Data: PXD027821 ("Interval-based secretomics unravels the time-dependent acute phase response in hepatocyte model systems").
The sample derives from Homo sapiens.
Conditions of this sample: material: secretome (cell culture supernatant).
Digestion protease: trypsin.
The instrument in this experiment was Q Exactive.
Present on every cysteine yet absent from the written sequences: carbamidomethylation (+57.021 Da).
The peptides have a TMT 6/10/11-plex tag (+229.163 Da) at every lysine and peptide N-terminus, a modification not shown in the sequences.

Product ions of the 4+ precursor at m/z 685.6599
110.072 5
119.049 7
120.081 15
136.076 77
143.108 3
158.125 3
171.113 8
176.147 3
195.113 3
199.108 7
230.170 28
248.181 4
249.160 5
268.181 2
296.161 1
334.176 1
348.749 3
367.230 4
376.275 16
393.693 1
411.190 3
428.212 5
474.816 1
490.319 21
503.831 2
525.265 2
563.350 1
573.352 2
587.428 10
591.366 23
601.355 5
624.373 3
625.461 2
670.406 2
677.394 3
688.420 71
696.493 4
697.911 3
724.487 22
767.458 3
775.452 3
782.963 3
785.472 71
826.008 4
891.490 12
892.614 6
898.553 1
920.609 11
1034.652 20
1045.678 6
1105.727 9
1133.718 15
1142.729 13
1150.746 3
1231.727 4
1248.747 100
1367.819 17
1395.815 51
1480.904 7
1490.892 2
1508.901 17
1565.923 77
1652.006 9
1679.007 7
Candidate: KHPVNVDFLGIYIPPTNK (99%)
Modified residues: only the fixed ones; Formula: C121[13C]12H210N27[15N]3O31; Error: +0.5 ppm; Explained intensity: 87%; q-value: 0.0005; Precursor neutral mass: 2738.610 Da; Order not shown by the fragments: P3-V4
Explained peaks: y(1)+ (376.275), y(2)+ (490.319), y(3)+ (591.366), y(4)+ (688.420), y(5)+ (785.472), y(6)+ (898.553), y(9)+ (1231.727), b(1)+ (587.428), b(2)+ (724.487), b(4)+ (920.609), b(5)+ (1034.652), b(6)+ (1133.718), b(7)+ (1248.747), b(8)+ (1395.815), b(9)+ (1508.901), b(10)+ (1565.923), b(11)+ (1679.007), y(3)-H2O+ (573.352), y(4)-H2O+ (670.406), y(5)-H2O+ (767.458), b(9)-H2O+ (1490.892), a(2)+ (696.493), a(4)+ (892.614), a(6)+ (1105.727), a(8)+ (1367.819), a(9)+ (1480.904), internal LG (171.113), internal PP (195.113), internal PT (199.108), internal PPT (296.161), internal GIY (334.176), internal VNVD (428.212), internal PVNVD (525.265), immonium H (110.072), immonium F (120.081), immonium Y (136.076), tag ion (230.170)